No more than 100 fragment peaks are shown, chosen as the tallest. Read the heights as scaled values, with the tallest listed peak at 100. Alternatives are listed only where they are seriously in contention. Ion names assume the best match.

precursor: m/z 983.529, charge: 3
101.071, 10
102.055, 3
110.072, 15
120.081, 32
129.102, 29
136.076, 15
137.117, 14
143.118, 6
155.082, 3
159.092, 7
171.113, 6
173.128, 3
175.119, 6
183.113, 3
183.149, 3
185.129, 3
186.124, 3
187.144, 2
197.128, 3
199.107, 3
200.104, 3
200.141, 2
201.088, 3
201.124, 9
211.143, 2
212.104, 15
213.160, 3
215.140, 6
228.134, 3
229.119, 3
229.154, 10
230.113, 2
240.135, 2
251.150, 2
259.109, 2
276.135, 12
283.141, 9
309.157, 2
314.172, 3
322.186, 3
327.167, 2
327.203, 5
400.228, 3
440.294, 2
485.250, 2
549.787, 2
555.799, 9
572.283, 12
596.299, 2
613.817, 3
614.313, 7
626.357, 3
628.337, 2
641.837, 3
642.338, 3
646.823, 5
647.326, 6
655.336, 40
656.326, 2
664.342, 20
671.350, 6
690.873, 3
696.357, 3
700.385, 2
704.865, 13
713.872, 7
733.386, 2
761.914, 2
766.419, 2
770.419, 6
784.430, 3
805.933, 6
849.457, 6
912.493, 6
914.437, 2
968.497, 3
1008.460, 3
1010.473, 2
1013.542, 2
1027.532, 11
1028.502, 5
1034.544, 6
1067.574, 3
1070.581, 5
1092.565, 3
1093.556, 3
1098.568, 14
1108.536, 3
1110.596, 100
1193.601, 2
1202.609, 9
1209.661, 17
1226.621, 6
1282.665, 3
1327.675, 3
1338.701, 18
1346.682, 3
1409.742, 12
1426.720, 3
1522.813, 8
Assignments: 175.12 (y1 +R), 322.19 (y2 +F), 485.25 (y3 +Y), 572.28 (y4 +S), 671.35 (y5 +V), 784.43 (y6 +L), 912.49 (y7 +Q), 1013.54 (y8 +T), 1110.60 (y9 +P), 555.80 (y9++), 1209.66 (y10 +V), 1338.70 (y11 +E), 1409.74 (y12 +A), 1522.81 (y13 +L), 761.91 (y13++), 276.14 (b2 +FQ), 914.44 (b8), 1027.53 (b9 +L), 1098.57 (b10 +A), 549.79 (b10++), 1226.62 (b11 +Q), 613.82 (b11++), 1327.68 (b12 +T), 664.34 (b12++), 713.87 (b13++ +V), 770.42 (b14++ +L), 805.93 (b15++ +A), 766.42 (y6-H2O), 1093.56 (y9-NH3), 259.11 (b2-NH3), 696.36 (b6-H2O), 655.34 (b12-H2O++), 704.87 (b13-H2O++), 171.11 (internal PT-CO), 173.13 (internal TV-CO), 183.11 (internal TV-H2O), 185.13 (internal AL), 197.13 (internal VP), 199.11 (internal PT), 200.10 (internal AQ), 201.09 (internal EA), 201.12 (internal TV), 212.10 (internal QT-H2O), 213.16 (internal VL), 229.12 (internal EV), 230.11 (internal QT), 283.14 (internal NAP), 309.16 (internal PTQ-H2O), 314.17 (internal EAL), 327.17 (internal PTQ), 101.07 (imm Q), 102.06 (imm E), 120.08 (imm F), 136.08 (imm Y)
Potential peptides:
* FQNAPREALAQTVLAEVPTQLVSYFR (firm, 99%)
Mods: none
Share of listed intensity explained: 69%
Backbone bonds with an ion: 19 of 25
Protein: Copine-1 (CPNE1, Q99829)
Protein positions: 489-514
Protein's organism: Homo sapiens
Measured neutral mass: 2947.565 Da
Order not shown by the fragments: F1-Q2, N3-A8

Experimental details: The sample is from Homo sapiens. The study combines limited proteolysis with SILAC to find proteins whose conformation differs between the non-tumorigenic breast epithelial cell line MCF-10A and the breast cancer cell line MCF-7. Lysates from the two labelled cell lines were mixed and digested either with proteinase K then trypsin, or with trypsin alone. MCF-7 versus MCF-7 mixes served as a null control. Digestion of the proteins employed trypsin. These are HCD spectra.